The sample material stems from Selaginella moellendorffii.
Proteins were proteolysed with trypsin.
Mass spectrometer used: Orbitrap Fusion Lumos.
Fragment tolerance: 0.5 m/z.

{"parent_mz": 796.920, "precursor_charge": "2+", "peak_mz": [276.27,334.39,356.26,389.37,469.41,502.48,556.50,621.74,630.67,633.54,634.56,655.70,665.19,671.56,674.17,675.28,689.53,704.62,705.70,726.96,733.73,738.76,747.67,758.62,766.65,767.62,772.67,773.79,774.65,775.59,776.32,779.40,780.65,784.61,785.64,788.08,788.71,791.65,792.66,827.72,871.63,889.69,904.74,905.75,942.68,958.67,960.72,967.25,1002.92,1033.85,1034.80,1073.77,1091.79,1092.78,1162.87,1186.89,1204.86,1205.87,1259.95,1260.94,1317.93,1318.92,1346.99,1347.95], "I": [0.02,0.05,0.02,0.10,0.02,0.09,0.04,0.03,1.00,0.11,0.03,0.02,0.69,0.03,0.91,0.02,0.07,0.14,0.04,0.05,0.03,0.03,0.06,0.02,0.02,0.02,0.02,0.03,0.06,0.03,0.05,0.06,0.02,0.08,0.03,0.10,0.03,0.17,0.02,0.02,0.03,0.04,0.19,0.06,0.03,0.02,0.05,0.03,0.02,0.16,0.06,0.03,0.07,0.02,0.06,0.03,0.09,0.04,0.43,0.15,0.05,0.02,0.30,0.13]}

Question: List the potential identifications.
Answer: VFSPEEISAMILTR
How sure: 0.99

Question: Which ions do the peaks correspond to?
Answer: 276.27 = y2, 334.39 = b3, 389.37 = y3, 502.48 = y4, 630.67 = y11^2, 633.54 = y5, 634.56 = y5 iso1, 665.19 = y12-18^2, 671.56 = b6-18, 674.17 = y12^2, 689.53 = b6, 704.62 = y6, 705.70 = y6 iso1, 747.67 = y13^2, 784.61 = b7-18, 785.64 = b7-18 iso1, 788.08 = prec-18^2, 791.65 = y7, 792.66 = y7 iso1, 871.63 = b8-18, 889.69 = b8, 904.74 = y8, 905.75 = y8 iso1, 942.68 = b9-18, 960.72 = b9, 1033.85 = y9, 1034.80 = y9 iso1, 1073.77 = b10-18, 1091.79 = b10, 1092.78 = b10 iso1, 1162.87 = y10, 1186.89 = b11-18, 1204.86 = b11, 1205.87 = b11 iso1, 1259.95 = y11, 1260.94 = y11 iso1, 1317.93 = b12, 1318.92 = b12 iso1, 1346.99 = y12, 1347.95 = y12 iso1

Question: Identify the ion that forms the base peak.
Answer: The annotation at m/z 630.67 is y11^2, which stands for the last 11 residues (PEEISAMILTR), charge 2+.

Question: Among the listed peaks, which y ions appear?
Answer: y2, y3, y4, y5, y6, y7, y8, y9, y10, y11, y12 and y13.

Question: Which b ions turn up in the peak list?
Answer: b3, b6, b8, b9, b10, b11 and b12.

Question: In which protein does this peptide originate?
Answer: Uncharacterized protein (SELMODRAFT_444846, D8SDD9), residues 138 to 151 (shared; other genes: 1).